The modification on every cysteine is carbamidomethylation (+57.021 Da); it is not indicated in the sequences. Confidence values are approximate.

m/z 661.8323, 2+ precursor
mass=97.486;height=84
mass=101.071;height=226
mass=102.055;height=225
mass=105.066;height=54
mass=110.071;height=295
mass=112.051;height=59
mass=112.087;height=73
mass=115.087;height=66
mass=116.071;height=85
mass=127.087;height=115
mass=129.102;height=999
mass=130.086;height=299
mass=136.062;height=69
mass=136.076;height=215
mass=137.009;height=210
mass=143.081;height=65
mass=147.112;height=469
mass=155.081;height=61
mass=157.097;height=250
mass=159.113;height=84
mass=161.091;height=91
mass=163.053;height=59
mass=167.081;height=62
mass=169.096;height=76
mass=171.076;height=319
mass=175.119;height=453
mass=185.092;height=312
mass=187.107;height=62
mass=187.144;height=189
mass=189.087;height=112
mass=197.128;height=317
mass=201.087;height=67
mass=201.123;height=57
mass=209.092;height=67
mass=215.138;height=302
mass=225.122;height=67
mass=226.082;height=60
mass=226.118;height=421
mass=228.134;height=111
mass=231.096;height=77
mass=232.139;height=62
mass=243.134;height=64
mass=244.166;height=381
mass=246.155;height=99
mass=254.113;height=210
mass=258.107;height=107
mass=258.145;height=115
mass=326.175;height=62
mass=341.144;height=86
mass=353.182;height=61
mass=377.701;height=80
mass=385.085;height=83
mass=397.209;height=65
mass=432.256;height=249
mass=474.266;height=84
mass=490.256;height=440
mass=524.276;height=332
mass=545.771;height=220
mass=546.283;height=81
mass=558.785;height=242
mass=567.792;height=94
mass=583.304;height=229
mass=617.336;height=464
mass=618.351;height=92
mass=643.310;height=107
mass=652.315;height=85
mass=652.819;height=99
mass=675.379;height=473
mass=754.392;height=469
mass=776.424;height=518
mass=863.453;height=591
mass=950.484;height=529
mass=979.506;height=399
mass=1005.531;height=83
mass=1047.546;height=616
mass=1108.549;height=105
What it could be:
- TSSPSSTGSVSLGR (prob. 99%)
PTMs: none | Chemical formula: C52H91N17O23 | Precursor mass error: +2.0 ppm | Matched intensity: 34% | Backbone bonds with an ion: 10 of 13 | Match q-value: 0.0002 | Order not shown by the fragments: T1-S2, S9-V10, S11-L12
Fragment assignments: y11 at 1047.546, y9 at 863.453, y10 at 950.484, y8 at 776.424, y7 at 675.379, y1 at 175.119, y11 2+ at 524.276, b2-H2O at 171.076, y4 at 432.256, y12-H2O 2+ at 558.785, int SLG at 258.145, b2 at 189.087, b3-H2O at 258.107, prec-H2O 2+ at 652.819, y12 2+ at 567.792, y6 at 618.351, a2 at 161.091, immonium R-NH3 at 112.087, y2 at 232.139

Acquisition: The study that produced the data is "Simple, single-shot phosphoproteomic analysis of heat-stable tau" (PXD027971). Species listed for the study: Macaca mulatta and Rattus norvegicus. Experimental condition: material: dorsolateral prefrontal cortex; time: 19.5 years of age; age group: aged, low tau phosphorylation; extract: heat-stable fraction, total lysate (unenriched). Enzyme used for proteolysis: trypsin. Spectrometer: Q Exactive.